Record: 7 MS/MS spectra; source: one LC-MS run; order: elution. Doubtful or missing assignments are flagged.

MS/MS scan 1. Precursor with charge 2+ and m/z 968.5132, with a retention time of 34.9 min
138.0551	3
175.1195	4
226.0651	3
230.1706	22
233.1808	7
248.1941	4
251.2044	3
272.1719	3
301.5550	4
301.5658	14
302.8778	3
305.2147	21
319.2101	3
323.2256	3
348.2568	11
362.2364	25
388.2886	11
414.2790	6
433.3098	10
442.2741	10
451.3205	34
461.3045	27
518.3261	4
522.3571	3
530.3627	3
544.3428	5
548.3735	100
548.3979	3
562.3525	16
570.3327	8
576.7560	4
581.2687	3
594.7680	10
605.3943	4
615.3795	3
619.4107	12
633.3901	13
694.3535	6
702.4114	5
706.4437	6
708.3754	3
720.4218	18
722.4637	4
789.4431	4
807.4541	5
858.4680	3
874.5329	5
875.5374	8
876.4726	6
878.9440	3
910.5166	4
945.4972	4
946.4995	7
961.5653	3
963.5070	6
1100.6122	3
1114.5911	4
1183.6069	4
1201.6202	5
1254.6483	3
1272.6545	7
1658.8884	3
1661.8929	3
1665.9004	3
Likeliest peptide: [TMTpro]-GVTASSS[Phospho]SPASAPK[TMTpro] selected as M+1
Certainty: strong, 90%
Runners-up: [TMTpro]-GVTASSSS[Phospho]PASAPK[TMTpro] selected as M+1 - very weak, 5%
PTMs: a TMTpro tag on the N-terminus, phosphorylation on S7 and a TMTpro tag on K14
Theoretical neutral mass: 1934.0007 Da
Identified fragments, assuming the first:
138.0551	3	unknown
175.1195	4	unknown
226.0651	3	unknown
230.1706	22	unknown
233.1808	7	unknown
248.1941	4	unknown
251.2044	3	unknown
272.1719	3	unknown
301.5550	4	unknown
301.5658	14	unknown
302.8778	3	unknown
305.2147	21	cleaved tag
319.2101	3	unknown
323.2256	3	unknown
348.2568	11	unknown
362.2364	25	b1
388.2886	11	unknown
414.2790	6	unknown
433.3098	10	a2
442.2741	10	unknown
451.3205	34	y1
461.3045	27	b2
518.3261	4	unknown
522.3571	3	unknown
530.3627	3	y2-H2O
544.3428	5	b3-H2O
548.3735	100	y2
548.3979	3	unknown
562.3525	16	b3
570.3327	8	unknown
576.7560	4	unknown
581.2687	3	unknown
594.7680	10	unknown
605.3943	4	a4
615.3795	3	b4-H2O
619.4107	12	y3
633.3901	13	b4
694.3535	6	unknown
702.4114	5	b5-H2O
706.4437	6	y4
708.3754	3	unknown
720.4218	18	b5
722.4637	4	unknown
789.4431	4	b6-H2O
807.4541	5	b6
858.4680	3	unknown
874.5329	5	y6
875.5374	8	y6 13C
876.4726	6	b7-H3PO4
878.9440	3	unknown
910.5166	4	unknown
945.4972	4	unknown
946.4995	7	unknown
961.5653	3	y7
963.5070	6	b8-H3PO4
1100.6122	3	unknown
1114.5911	4	unknown
1183.6069	4	unknown
1201.6202	5	unknown
1254.6483	3	unknown
1272.6545	7	unknown
1658.8884	3	unknown
1661.8929	3	unknown
1665.9004	3	unknown

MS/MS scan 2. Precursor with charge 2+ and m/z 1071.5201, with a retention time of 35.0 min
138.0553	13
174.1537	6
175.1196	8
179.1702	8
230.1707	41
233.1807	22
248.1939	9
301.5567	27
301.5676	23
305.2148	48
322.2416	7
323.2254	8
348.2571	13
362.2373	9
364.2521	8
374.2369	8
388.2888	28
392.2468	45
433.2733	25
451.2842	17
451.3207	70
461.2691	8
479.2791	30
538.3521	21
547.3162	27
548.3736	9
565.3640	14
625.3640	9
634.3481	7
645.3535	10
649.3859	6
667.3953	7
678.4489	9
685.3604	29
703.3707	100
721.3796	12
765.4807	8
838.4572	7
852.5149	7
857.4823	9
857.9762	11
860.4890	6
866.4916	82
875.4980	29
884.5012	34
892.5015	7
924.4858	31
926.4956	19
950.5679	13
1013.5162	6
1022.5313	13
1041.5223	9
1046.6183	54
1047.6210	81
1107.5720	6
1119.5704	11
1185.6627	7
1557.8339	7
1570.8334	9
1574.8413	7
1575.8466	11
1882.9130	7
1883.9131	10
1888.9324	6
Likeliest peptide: [TMTpro]-SSPS[Phospho]TGSLDSGNESK[TMTpro] selected as M+1
Certainty: weak, 60%
Runners-up: [TMTpro]-SSPST[Phospho]GSLDSGNESK[TMTpro] selected as M+1 - very weak, 20%; [TMTpro]-SSPSTGSLDS[Phospho]GNESK[TMTpro] selected as M+1 - very weak, 5%; [TMTpro]-SSPSTGS[Phospho]LDSGNESK[TMTpro] selected as M+1 - very weak, 5%
Identified fragments, assuming the first:
138.0553	13	unknown
174.1537	6	unknown
175.1196	8	unknown
179.1702	8	unknown
230.1707	41	unknown
233.1807	22	unknown
248.1939	9	unknown
301.5567	27	unknown
301.5676	23	unknown
305.2148	48	cleaved tag
322.2416	7	unknown
323.2254	8	unknown
348.2571	13	unknown
362.2373	9	unknown
364.2521	8	a1
374.2369	8	unknown
388.2888	28	unknown
392.2468	45	b1
433.2733	25	unknown
451.2842	17	a2
451.3207	70	y1
461.2691	8	b2-H2O
479.2791	30	b2
538.3521	21	y2
547.3162	27	unknown
548.3736	9	unknown
565.3640	14	unknown
625.3640	9	unknown
634.3481	7	unknown
645.3535	10	b4-H3PO4
649.3859	6	y3-H2O
667.3953	7	y3
678.4489	9	unknown
685.3604	29	unknown
703.3707	100	unknown
721.3796	12	unknown
765.4807	8	unknown
838.4572	7	y5
852.5149	7	unknown
857.4823	9	unknown
857.9762	11	unknown
860.4890	6	unknown
866.4916	82	unknown
875.4980	29	unknown
884.5012	34	unknown
892.5015	7	unknown
924.4858	31	unknown
926.4956	19	unknown
950.5679	13	unknown
1013.5162	6	unknown
1022.5313	13	unknown
1041.5223	9	unknown
1046.6183	54	unknown
1047.6210	81	unknown
1107.5720	6	unknown
1119.5704	11	unknown
1185.6627	7	unknown
1557.8339	7	unknown
1570.8334	9	unknown
1574.8413	7	unknown
1575.8466	11	unknown
1882.9130	7	unknown
1883.9131	10	unknown
1888.9324	6	unknown

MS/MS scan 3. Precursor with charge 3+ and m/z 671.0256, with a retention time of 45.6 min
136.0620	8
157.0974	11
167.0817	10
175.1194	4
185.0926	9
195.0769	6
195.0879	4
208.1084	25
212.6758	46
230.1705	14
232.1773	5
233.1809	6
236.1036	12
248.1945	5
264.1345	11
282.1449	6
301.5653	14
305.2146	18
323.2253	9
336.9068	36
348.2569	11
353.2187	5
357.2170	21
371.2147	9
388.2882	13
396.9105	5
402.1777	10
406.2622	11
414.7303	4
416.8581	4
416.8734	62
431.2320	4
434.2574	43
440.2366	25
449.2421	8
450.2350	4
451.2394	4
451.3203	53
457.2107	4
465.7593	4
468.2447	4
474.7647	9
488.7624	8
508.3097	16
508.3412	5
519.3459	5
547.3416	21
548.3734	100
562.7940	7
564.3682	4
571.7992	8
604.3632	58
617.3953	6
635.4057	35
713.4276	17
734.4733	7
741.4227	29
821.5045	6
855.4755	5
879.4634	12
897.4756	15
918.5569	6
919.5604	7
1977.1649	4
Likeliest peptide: [TMTpro]-EIGHSS[Phospho]PPSVSPK[TMTpro] selected as M+1
Certainty: strong, 90%
Runners-up: [TMTpro]-EIGHS[Phospho]SPPSVSPK[TMTpro] selected as M+1 - very weak, 10%
PTMs: a TMTpro tag on the N-terminus, phosphorylation on S6 and a TMTpro tag on K13
Theoretical neutral mass: 2009.0480 Da
Identified fragments, assuming the first:
136.0620	8	unknown
157.0974	11	int. PS-CO
167.0817	10	int. PS-H2O
175.1194	4	unknown
185.0926	9	int. PS
195.0769	6	unknown
195.0879	4	int. GH
208.1084	25	unknown
212.6758	46	unknown
230.1705	14	unknown
232.1773	5	unknown
233.1809	6	unknown
236.1036	12	unknown
248.1945	5	unknown
264.1345	11	int. PPS-H2O
282.1449	6	int. PPS
301.5653	14	unknown
305.2146	18	cleaved tag
323.2253	9	unknown
336.9068	36	unknown
348.2569	11	unknown
353.2187	5	unknown
357.2170	21	unknown
371.2147	9	b4^2+
388.2882	13	unknown
396.9105	5	unknown
402.1777	10	unknown
406.2622	11	a1
414.7303	4	b5^2+
416.8581	4	unknown
416.8734	62	unknown
431.2320	4	unknown
434.2574	43	b1
440.2366	25	unknown
449.2421	8	b6-H3PO4^2+
450.2350	4	unknown
451.2394	4	unknown
451.3203	53	y1
457.2107	4	unknown
465.7593	4	unknown
468.2447	4	int. PPSVS
474.7647	9	unknown
488.7624	8	unknown
508.3097	16	y7^2+
508.3412	5	unknown
519.3459	5	a2
547.3416	21	b2
548.3734	100	y2
562.7940	7	unknown
564.3682	4	unknown
571.7992	8	unknown
604.3632	58	b3
617.3953	6	y3-H2O
635.4057	35	y3
713.4276	17	a4
734.4733	7	y4
741.4227	29	b4
821.5045	6	y5
855.4755	5	unknown
879.4634	12	unknown
897.4756	15	b6-H3PO4
918.5569	6	y6
919.5604	7	y6 13C
1977.1649	4	unknown

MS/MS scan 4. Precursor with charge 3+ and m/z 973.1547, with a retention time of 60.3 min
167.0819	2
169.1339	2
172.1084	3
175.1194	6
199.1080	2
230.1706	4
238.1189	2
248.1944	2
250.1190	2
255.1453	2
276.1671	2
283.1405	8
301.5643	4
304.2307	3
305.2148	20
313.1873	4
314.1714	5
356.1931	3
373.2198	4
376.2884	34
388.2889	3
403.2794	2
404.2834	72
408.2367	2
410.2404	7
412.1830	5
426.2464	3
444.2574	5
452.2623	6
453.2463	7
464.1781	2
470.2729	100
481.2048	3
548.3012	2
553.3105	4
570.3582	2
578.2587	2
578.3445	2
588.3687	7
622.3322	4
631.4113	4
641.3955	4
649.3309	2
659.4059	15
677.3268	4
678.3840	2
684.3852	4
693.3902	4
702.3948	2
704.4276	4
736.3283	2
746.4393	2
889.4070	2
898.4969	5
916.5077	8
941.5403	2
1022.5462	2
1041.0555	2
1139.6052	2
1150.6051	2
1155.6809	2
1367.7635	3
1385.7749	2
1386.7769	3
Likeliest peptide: [TMTpro]-VPSAPGQES[Phospho]PVPDTK[TMTpro]ST[Phospho]PPTR selected as M+1
Certainty: strong, 90%
PTMs: a TMTpro tag on the N-terminus, phosphorylation on S9, a TMTpro tag on K15 and phosphorylation on T17
Theoretical neutral mass: 2915.4328 Da
Identified fragments:
167.0819	2	unknown
169.1339	2	unknown
172.1084	3	unknown
175.1194	6	y1
199.1080	2	int. PT
230.1706	4	unknown
238.1189	2	unknown
248.1944	2	unknown
250.1190	2	unknown
255.1453	2	unknown
276.1671	2	y2
283.1405	8	int. PGQ
301.5643	4	unknown
304.2307	3	unknown
305.2148	20	cleaved tag
313.1873	4	unknown
314.1714	5	unknown
356.1931	3	y3-NH3
373.2198	4	y3
376.2884	34	a1
388.2889	3	unknown
403.2794	2	unknown
404.2834	72	b1
408.2367	2	unknown
410.2404	7	unknown
412.1830	5	int. PGQE
426.2464	3	unknown
444.2574	5	unknown
452.2623	6	y4-H2O
453.2463	7	y4-NH3
464.1781	2	unknown
470.2729	100	y4
481.2048	3	unknown
548.3012	2	unknown
553.3105	4	y5-H3PO4
570.3582	2	b3-H2O
578.2587	2	unknown
578.3445	2	unknown
588.3687	7	b3
622.3322	4	unknown
631.4113	4	a4
641.3955	4	b4-H2O
649.3309	2	unknown
659.4059	15	b4
677.3268	4	unknown
678.3840	2	unknown
684.3852	4	unknown
693.3902	4	y10-H3PO4^2+
702.3948	2	unknown
704.4276	4	unknown
736.3283	2	unknown
746.4393	2	int. PDTK[TMTpro]
889.4070	2	unknown
898.4969	5	unknown
916.5077	8	unknown
941.5403	2	b7
1022.5462	2	unknown
1041.0555	2	unknown
1139.6052	2	b9-H3PO4
1150.6051	2	unknown
1155.6809	2	unknown
1367.7635	3	unknown
1385.7749	2	y10-H3PO4
1386.7769	3	y10-H3PO4 13C

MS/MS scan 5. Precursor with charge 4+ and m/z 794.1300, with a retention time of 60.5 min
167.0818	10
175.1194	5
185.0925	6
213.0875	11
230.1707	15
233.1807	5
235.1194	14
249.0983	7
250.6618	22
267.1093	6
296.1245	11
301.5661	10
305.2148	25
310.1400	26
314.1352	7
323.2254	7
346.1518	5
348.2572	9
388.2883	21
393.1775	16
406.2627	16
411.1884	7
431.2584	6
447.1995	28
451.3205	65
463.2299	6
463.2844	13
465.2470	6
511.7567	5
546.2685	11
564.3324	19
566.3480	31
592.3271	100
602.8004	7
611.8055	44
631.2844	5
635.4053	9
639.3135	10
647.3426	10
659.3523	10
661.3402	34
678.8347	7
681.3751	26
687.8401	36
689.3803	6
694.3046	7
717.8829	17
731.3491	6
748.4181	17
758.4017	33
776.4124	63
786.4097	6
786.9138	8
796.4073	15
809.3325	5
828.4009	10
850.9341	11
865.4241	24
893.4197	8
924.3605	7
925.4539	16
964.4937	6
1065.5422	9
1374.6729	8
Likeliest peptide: [TMTpro]-TGEPSPPHDVLHEPPDTVS[Phospho]DDDK[TMTpro] selected as M+1
Certainty: very strong, 98%
PTMs: a TMTpro tag on the N-terminus, phosphorylation on S19 and a TMTpro tag on K23
Theoretical neutral mass: 3171.4895 Da
Identified fragments:
167.0818	10	int. PS-H2O
175.1194	5	unknown
185.0925	6	int. PS
213.0875	11	int. PD
230.1707	15	unknown
233.1807	5	unknown
235.1194	14	int. PH
249.0983	7	int. HE-H2O
250.6618	22	unknown
267.1093	6	int. HE
296.1245	11	int. EPS-H2O
301.5661	10	unknown
305.2148	25	cleaved tag
310.1400	26	int. PPD
314.1352	7	int. EPS
323.2254	7	unknown
346.1518	5	unknown
348.2572	9	unknown
388.2883	21	unknown
393.1775	16	unknown
406.2627	16	b1
411.1884	7	int. EPSP
431.2584	6	unknown
447.1995	28	int. PPHD
451.3205	65	y1
463.2299	6	unknown
463.2844	13	b2
465.2470	6	int. HDVL
511.7567	5	unknown
546.2685	11	int. PPHDV
564.3324	19	a3
566.3480	31	y2
592.3271	100	b3
602.8004	7	b9-H2O^2+
611.8055	44	b9^2+
631.2844	5	int. PSPPHD
635.4053	9	unknown
639.3135	10	y9-H3PO4^2+
647.3426	10	unknown
659.3523	10	int. PPHDVL
661.3402	34	b10^2+
678.8347	7	unknown
681.3751	26	y3
687.8401	36	y10-H3PO4^2+
689.3803	6	b4
694.3046	7	unknown
717.8829	17	b11^2+
731.3491	6	unknown
748.4181	17	a5
758.4017	33	b5-H2O
776.4124	63	b5
786.4097	6	b12^2+
786.9138	8	b12^2+ 13C
796.4073	15	y4
809.3325	5	unknown
828.4009	10	unknown
850.9341	11	b13^2+
865.4241	24	y5-H3PO4
893.4197	8	unknown
924.3605	7	unknown
925.4539	16	unknown
964.4937	6	y6-H3PO4
1065.5422	9	y7-H3PO4
1374.6729	8	y10-H3PO4

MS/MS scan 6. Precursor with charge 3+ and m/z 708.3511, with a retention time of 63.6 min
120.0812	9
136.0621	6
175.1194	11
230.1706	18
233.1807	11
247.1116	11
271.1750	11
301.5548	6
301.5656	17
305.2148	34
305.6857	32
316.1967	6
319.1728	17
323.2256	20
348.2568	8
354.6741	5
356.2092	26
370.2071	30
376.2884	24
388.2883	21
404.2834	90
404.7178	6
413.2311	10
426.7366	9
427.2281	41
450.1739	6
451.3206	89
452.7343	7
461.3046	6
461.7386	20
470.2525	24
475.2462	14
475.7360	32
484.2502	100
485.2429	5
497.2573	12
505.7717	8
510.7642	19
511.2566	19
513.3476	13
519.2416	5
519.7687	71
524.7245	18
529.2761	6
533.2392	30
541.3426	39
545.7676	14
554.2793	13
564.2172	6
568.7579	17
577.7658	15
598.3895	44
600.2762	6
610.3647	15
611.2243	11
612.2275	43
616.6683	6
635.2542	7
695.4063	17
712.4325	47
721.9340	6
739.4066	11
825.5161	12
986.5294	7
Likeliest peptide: [+304.2071]-VHS[+79.9663]ENNAC[+58.0055]INFK[+304.2071] selected as M+1
Certainty: strong, 90%
Identified fragments:
120.0812	9	F immonium
136.0621	6	unknown
175.1194	11	unknown
230.1706	18	unknown
233.1807	11	unknown
247.1116	11	unknown
271.1750	11	b2^2+
301.5548	6	unknown
301.5656	17	unknown
305.2148	34	cleaved tag
305.6857	32	b3-H3PO4^2+
316.1967	6	unknown
319.1728	17	unknown
323.2256	20	unknown
348.2568	8	unknown
354.6741	5	b3^2+
356.2092	26	unknown
370.2071	30	b4-H3PO4^2+
376.2884	24	a1
388.2883	21	unknown
404.2834	90	b1
404.7178	6	unknown
413.2311	10	unknown
426.7366	9	unknown
427.2281	41	b5-H3PO4^2+
450.1739	6	unknown
451.3206	89	y1
452.7343	7	unknown
461.3046	6	unknown
461.7386	20	unknown
470.2525	24	unknown
475.2462	14	unknown
475.7360	32	unknown
484.2502	100	b6-H3PO4^2+
485.2429	5	unknown
497.2573	12	unknown
505.7717	8	unknown
510.7642	19	unknown
511.2566	19	unknown
513.3476	13	a2
519.2416	5	unknown
519.7687	71	b7-H3PO4^2+
524.7245	18	b6-NH3^2+
529.2761	6	unknown
533.2392	30	b6^2+
541.3426	39	b2
545.7676	14	unknown
554.2793	13	unknown
564.2172	6	unknown
568.7579	17	b7^2+
577.7658	15	unknown
598.3895	44	y2
600.2762	6	b8-H3PO4^2+
610.3647	15	b3-H3PO4
611.2243	11	unknown
612.2275	43	unknown
616.6683	6	unknown
635.2542	7	unknown
695.4063	17	y3-NH3
712.4325	47	y3
721.9340	6	unknown
739.4066	11	b4-H3PO4
825.5161	12	y4
986.5294	7	y5

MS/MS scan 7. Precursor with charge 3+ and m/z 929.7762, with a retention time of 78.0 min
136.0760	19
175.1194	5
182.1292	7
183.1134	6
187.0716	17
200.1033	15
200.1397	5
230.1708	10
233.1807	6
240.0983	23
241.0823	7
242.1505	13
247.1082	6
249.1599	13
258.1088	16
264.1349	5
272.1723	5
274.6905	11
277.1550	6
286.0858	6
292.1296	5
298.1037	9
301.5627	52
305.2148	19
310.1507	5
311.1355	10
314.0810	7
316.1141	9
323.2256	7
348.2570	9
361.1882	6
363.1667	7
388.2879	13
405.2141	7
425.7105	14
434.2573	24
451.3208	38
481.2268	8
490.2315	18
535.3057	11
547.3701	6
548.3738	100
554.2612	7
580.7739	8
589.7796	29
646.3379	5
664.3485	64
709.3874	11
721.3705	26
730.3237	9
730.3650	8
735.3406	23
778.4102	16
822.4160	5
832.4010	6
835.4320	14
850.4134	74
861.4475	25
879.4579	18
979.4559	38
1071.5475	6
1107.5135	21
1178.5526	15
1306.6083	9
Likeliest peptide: [+304.2071]-ETEGEEQAQYLQVTS[+79.9663]C[+58.0055]PK[+304.2071] selected as M+1
Certainty: strong, 85%
Runners-up: [+304.2071]-ETEGEEQAQYLQVT[+79.9663]SC[+58.0055]PK[+304.2071] selected as M+1 - very weak, 5%
Identified fragments, assuming the first:
136.0760	19	Y immonium
175.1194	5	unknown
182.1292	7	unknown
183.1134	6	unknown
187.0716	17	int. EG
200.1033	15	int. QA
200.1397	5	unknown
230.1708	10	unknown
233.1807	6	unknown
240.0983	23	int. EQ-H2O
241.0823	7	unknown
242.1505	13	int. LQ
247.1082	6	unknown
249.1599	13	int. YL-CO
258.1088	16	int. EQ
264.1349	5	int. QY-CO
272.1723	5	unknown
274.6905	11	y2^2+
277.1550	6	int. YL
286.0858	6	unknown
292.1296	5	int. QY
298.1037	9	int. EGE-H2O
301.5627	52	unknown
305.2148	19	cleaved tag
310.1507	5	unknown
311.1355	10	unknown
314.0810	7	unknown
316.1141	9	int. EGE
323.2256	7	unknown
348.2570	9	unknown
361.1882	6	unknown
363.1667	7	int. AQY
388.2879	13	unknown
405.2141	7	int. QYL
425.7105	14	unknown
434.2573	24	b1
451.3208	38	y1
481.2268	8	unknown
490.2315	18	unknown
535.3057	11	b2
547.3701	6	unknown
548.3738	100	y2
554.2612	7	unknown
580.7739	8	unknown
589.7796	29	unknown
646.3379	5	b3-H2O
664.3485	64	b3
709.3874	11	y3
721.3705	26	b4
730.3237	9	unknown
730.3650	8	unknown
735.3406	23	unknown
778.4102	16	y4-H3PO4
822.4160	5	a5
832.4010	6	b5-H2O
835.4320	14	unknown
850.4134	74	b5
861.4475	25	unknown
879.4579	18	y5-H3PO4
979.4559	38	b6
1071.5475	6	unknown
1107.5135	21	b7
1178.5526	15	b8
1306.6083	9	b9

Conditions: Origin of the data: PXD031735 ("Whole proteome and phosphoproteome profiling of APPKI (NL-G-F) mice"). Origin (species): Mus musculus. Conditions of this sample: material: brain. Digest: trypsin. The fragmentation method was HCD, and the measurements were made on Q Exactive HF.